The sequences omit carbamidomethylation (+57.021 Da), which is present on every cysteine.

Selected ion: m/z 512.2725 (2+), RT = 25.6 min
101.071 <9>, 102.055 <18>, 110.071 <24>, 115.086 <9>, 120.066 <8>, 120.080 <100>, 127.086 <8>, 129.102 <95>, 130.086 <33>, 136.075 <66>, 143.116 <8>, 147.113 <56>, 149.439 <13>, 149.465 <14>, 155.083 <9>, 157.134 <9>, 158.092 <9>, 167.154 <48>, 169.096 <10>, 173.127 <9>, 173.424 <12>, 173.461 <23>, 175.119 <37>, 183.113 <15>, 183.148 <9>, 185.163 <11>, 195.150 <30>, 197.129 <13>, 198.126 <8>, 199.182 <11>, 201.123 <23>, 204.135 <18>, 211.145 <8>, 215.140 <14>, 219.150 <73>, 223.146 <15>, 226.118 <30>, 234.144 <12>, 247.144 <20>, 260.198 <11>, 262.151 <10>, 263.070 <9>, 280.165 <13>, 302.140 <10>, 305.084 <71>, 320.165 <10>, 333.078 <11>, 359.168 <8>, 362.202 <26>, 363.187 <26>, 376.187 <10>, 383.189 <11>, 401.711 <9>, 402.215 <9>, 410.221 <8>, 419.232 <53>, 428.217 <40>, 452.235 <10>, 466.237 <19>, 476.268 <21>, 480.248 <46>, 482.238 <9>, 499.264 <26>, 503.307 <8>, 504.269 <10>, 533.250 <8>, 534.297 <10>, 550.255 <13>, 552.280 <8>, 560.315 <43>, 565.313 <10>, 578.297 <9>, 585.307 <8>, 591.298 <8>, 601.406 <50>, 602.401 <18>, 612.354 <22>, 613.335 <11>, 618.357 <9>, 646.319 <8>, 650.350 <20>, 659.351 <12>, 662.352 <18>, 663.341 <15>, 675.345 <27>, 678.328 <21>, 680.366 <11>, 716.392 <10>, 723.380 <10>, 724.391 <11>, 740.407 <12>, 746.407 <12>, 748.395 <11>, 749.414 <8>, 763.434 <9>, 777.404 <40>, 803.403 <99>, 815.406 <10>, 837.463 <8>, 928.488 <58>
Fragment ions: 102.055 immonium E | 120.080 immonium F | 129.102 y_1-18 | 130.086 y_1-17 | 147.113 y_1 | 219.150 a_2 | 247.144 b_2 | 363.187 y_3 | 476.268 y_4 | 591.298 y_5 | 678.328 y_6 | 748.395 b_7 | 777.404 y_7
Peptide candidates:
- FVVSDISEK - 0.99
Mods: none
Elemental formula: C46H74N10O16
Calculated mass: 1022.5284 Da
Error: +2.0 ppm
Cleavages seen: 7 of 8
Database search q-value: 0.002
Measured neutral mass: 1022.530 Da

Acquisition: The sample analysed here came from Fusobacterium nucleatum subsp. nucleatum ATCC 23726. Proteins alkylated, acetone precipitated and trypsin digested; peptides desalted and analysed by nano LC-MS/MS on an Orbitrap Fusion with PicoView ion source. Protein digestion was performed with trypsin. How were the spectra acquired? On Orbitrap Fusion, using HCD.